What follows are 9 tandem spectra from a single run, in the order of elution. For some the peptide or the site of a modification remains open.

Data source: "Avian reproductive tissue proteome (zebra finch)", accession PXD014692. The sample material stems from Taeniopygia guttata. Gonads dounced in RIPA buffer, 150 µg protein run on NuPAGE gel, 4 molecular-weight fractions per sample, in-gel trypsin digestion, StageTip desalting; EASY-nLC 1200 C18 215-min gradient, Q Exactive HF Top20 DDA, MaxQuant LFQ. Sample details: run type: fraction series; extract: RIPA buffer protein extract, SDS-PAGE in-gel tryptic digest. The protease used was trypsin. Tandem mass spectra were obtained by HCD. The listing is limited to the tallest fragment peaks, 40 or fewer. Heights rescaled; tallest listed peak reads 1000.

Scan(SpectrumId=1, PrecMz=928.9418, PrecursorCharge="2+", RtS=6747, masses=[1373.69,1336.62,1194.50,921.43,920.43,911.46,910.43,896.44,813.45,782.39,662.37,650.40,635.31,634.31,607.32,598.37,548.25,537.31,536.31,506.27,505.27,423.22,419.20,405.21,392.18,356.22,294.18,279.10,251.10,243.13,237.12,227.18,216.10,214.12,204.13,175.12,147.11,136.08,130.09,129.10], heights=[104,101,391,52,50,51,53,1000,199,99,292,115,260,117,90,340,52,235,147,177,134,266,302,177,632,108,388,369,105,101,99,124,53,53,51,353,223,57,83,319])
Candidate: RFDEIMEASDGIM[Oxidation]VAR at M+1 - 70%
Identified fragments:
y_1	175.12
y_6	662.37
b_3	419.20
b_4	548.25
b_7	921.43
b_10	1194.50
y_6-CH4SO	598.37
precursor-CH4SO^2+	896.44

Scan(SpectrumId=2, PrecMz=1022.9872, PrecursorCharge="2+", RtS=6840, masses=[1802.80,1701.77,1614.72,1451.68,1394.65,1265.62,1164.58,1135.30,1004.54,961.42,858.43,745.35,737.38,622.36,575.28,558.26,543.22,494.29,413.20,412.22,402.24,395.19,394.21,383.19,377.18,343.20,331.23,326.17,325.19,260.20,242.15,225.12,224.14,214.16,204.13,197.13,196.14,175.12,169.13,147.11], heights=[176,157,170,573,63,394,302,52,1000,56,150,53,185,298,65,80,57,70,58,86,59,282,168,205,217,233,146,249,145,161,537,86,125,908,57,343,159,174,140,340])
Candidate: QITSYGETC[Carbamidomethyl]PGLDQYAIK at M+1 - 99%
Identified fragments:
y_1	147.11
y_2	260.20
y_3	331.23
y_4	494.29
y_5	622.36
y_6	737.38
y_9	1004.54
y_10	1164.58
y_11	1265.62
y_12	1394.65
y_13	1451.68
y_14	1614.72
y_15	1701.77
y_16	1802.80
b_2	242.15
b_3	343.20
b_2-H2O	224.14
b_2-NH3	225.12
b_3-H2O	325.19
b_3-NH3	326.17
b_4-H2O	412.22
b_4-NH3	413.20
b_5-H2O	575.28
a_2	214.16
int(PGLD)	383.19

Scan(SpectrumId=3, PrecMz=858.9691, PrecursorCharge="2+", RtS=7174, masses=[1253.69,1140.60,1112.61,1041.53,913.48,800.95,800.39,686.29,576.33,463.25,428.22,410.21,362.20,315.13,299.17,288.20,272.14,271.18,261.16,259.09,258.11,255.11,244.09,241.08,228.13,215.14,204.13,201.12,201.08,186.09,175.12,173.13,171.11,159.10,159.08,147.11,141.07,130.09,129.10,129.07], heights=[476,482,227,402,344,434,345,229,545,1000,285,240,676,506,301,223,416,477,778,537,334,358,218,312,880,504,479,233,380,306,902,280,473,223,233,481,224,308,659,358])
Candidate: DRPSSGSLIQVITTGGK at M+1 - 99%
Identified fragments:
y_1	147.11
y_2	204.13
y_3	261.16
y_4	362.20
y_5	463.25
y_6	576.33
y_16^2+	800.95
b_2	272.14
b_8	800.39
b_9	913.48
b_10	1041.53
b_11	1140.60
b_12	1253.69
y_1-H2O	129.10
y_1-NH3	130.09
b_2-NH3	255.11
int(TG-H2O)	141.07
int(TG)	159.08
int(SL-CO)	173.13
int(SL)	201.12
int(IT)	215.14
int(QV)	228.13

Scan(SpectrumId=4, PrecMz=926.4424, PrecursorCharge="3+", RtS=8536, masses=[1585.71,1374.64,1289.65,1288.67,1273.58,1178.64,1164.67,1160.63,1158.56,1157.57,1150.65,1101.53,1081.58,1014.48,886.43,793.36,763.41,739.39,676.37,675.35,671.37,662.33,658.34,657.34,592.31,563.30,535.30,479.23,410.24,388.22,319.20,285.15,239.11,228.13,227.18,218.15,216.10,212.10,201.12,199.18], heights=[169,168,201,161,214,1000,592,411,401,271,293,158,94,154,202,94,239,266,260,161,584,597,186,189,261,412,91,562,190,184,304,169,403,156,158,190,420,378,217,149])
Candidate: HVGPGVLSMANAGPNTN[Deamidated]GSQFFIC[Carbamidomethyl]TAK at M+1 - 90%
Identified fragments:
y_2	218.15
y_3	319.20
y_4	479.23
y_5	592.31
y_6	739.39
y_7	886.43
y_9	1101.53
y_10	1158.56
y_11	1273.58
y_12	1374.64
y_14	1585.71
y_14^2+	793.36
b_14	1288.67
y_2-NH3	201.12
int(GPG)	212.10

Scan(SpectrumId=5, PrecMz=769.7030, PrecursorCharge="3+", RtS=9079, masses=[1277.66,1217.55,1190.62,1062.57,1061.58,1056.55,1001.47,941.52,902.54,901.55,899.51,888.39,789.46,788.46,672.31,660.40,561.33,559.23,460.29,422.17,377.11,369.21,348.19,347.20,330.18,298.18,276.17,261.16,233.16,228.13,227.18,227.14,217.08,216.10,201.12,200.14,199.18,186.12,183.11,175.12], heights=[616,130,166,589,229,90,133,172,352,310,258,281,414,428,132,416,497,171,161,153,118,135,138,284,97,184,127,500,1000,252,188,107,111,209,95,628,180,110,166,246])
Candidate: NLDSIK[Carboxymethyl]NTFSQLSELHC[Carbamidomethyl]DK - 35%
Identified fragments:
y_3	422.17
y_4	559.23
y_5	672.31
y_7	888.39
y_8	1001.47
b_2	228.13
a_2	200.14

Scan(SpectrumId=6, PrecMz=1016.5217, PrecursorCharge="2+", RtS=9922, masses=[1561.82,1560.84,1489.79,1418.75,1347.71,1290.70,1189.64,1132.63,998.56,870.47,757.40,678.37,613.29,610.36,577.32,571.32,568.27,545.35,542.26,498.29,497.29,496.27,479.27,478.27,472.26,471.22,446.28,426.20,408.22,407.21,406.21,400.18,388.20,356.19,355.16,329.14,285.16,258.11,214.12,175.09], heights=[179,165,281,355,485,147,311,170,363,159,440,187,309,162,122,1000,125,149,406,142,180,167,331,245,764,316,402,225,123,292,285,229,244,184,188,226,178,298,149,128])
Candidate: GEAAAAAAAGTGPVFTLEEVAK at M+1 - 90%
Identified fragments:
y_10	1132.63
y_11	1189.64
y_12	1290.70
y_13	1347.71
y_14	1418.75
y_15	1489.79
y_16	1560.84
b_3	258.11
b_4	329.14
b_5	400.18
b_6	471.22
b_7	542.26
b_8	613.29
int(AAA)	214.12
int(AAAA)	285.16

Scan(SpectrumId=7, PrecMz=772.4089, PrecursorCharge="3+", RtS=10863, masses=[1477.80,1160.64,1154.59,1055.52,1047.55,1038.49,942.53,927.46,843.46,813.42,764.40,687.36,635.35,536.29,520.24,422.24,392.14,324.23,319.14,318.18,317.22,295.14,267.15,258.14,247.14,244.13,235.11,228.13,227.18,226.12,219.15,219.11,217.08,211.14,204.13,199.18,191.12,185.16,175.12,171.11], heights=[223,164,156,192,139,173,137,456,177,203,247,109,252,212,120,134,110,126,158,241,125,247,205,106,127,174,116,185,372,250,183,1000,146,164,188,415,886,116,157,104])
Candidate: AFVFEDKPLIVQYEVNFQK at M+1 - 99%
Identified fragments:
y_3	422.24
y_4	536.29
y_5	635.35
y_6	764.40
y_7	927.46
y_8	1055.52
y_9	1154.59
y_12	1477.80
b_2	219.11
b_3	318.18
b_9	1047.55
b_10	1160.64
y_2-NH3	258.14
y_8-NH3	1038.49
a_2	191.12
int(LI-CO)	199.18
int(PL)	211.14
int(FV-CO)	219.15
int(LI)	227.18
int(VQ)	228.13
int(DK)	244.13
int(FV)	247.14
int(PLI)	324.23
int(FEDK)	520.24

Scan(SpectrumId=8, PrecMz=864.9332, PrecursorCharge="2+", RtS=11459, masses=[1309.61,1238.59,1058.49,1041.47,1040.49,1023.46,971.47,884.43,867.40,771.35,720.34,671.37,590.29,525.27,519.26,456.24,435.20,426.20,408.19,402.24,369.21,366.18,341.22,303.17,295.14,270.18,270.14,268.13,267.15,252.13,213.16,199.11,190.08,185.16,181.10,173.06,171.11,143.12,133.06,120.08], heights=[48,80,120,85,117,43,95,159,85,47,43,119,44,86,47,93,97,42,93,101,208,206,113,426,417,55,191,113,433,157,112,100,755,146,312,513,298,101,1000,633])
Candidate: FFASFGNLSSPTAVLGN - 99%
Identified fragments:
y_1	133.06
y_2	190.08
y_3	303.17
y_4	402.24
y_7	671.37
b_2	295.14
b_3	366.18
b_7	771.35
b_8	884.43
b_9	971.47
b_10	1058.49
y_2-NH3	173.06
y_5-NH3	456.24
b_4-H2O	435.20
b_8-NH3	867.40
b_10-H2O	1040.49
b_10-NH3	1041.47
b_12-H2O	1238.59
b_13-H2O	1309.61
a_2	267.15
int(AV-CO)	143.12
int(AV)	171.11
int(PT-H2O)	181.10
int(VL-CO)	185.16
int(PT)	199.11
int(VL)	213.16
int(PTA-H2O)	252.13
int(PTA)	270.14
int(AVLG)	341.22
int(PTAV)	369.21
immonium F	120.08

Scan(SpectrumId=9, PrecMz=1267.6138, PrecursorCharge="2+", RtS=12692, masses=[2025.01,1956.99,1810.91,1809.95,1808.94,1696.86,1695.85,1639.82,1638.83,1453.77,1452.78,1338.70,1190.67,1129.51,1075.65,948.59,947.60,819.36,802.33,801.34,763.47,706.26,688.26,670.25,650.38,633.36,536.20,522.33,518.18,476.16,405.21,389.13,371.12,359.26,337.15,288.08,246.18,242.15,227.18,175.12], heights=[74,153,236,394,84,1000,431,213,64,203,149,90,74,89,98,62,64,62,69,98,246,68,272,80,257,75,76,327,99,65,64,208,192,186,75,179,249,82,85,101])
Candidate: STN[Deamidated]GDTFLGGEDFDQALLQYIVK at M+2 - 90%
Identified fragments:
y_2	246.18
y_3	359.26
y_4	522.33
y_5	650.38
y_6	763.47
y_8	947.60
y_9	1075.65
y_10	1190.67
y_12	1452.78
y_14	1638.83
y_15	1695.85
y_16	1808.94
b_5	476.16
y_5-NH3	633.36
b_7-H2O	706.26
b_8-H2O	819.36
int(N[Deamidated]GD)	288.08
int(TN[Deamidated]GD)	389.13
int(LQY)	405.21
y_12 isotope	1453.77
y_14 isotope	1639.82
y_15 isotope	1696.86
y_16 isotope	1809.95